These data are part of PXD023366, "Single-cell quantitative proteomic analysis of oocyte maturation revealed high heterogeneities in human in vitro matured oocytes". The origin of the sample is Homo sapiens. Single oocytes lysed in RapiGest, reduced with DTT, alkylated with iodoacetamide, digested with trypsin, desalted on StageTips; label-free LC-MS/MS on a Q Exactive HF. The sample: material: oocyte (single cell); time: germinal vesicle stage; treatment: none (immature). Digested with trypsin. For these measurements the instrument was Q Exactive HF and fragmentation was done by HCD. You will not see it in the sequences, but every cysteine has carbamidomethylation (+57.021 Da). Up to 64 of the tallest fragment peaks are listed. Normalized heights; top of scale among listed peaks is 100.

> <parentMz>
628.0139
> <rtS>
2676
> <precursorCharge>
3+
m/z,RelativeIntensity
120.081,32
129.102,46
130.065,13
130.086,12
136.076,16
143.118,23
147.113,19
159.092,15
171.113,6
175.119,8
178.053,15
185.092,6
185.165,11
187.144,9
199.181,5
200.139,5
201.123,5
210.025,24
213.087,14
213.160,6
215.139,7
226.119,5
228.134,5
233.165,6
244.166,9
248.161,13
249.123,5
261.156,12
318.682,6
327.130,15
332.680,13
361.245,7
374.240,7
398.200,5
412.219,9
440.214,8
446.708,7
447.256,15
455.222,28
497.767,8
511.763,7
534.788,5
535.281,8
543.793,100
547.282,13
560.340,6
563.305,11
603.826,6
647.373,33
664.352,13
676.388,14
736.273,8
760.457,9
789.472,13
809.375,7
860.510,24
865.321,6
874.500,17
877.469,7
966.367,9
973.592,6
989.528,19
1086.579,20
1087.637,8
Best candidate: KNGGLGHMNIALLSDLTK
Confidence: 99%
Elemental formula: C81H140N24O25S | Calculated mass: 1881.0142 Da | Error: +3.0 ppm | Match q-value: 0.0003
Annotation: y_1 at 147.113, y_2 at 248.161, y_3 at 361.245, y_5 at 563.305, y_6 at 676.388, y_7 at 789.472, y_8 at 860.510, y_9 at 973.592, y_10 at 1087.637, y_17 2+ at 877.469, b_7 at 664.352, b_7 2+ at 332.680, b_8 2+ at 398.200, b_9 2+ at 455.222, b_10 2+ at 511.763, b_11 2+ at 547.282, b_12 2+ at 603.826, y_1-H2O at 129.102, y_1-NH3 at 130.086, b_2-NH3 at 226.119, b_9-NH3 2+ at 446.708, internal-GGL at 228.134